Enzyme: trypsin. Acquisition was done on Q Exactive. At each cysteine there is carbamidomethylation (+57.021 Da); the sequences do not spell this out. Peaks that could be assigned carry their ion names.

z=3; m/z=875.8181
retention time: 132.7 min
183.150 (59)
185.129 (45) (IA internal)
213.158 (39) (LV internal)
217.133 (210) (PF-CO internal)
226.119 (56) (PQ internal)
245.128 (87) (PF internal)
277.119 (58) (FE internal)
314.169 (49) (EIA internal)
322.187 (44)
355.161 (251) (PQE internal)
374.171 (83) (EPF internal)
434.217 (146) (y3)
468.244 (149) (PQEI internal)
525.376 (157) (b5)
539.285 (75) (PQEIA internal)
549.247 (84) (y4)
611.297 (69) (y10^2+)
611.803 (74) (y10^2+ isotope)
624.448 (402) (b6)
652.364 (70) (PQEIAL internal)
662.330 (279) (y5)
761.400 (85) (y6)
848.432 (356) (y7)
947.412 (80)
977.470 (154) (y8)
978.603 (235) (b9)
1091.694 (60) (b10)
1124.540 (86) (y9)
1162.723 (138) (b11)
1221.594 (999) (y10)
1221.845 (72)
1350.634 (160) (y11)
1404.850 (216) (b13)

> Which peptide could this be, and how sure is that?
- KLIGLVPQEIALEPFESVIDCVR	0.99

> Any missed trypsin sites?
It contains 1, located after K1.

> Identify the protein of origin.
ABC transporter related protein (Pden_2014, A1B3L2), residues 78 to 100.

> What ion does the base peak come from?
You are looking at y10 at m/z 1221.594, which corresponds to the last 10 residues (PFESVIDCVR), charge 1+.

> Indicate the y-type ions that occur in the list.
y3, y4, y5, y6, y7, y8, y9, y10 and y11.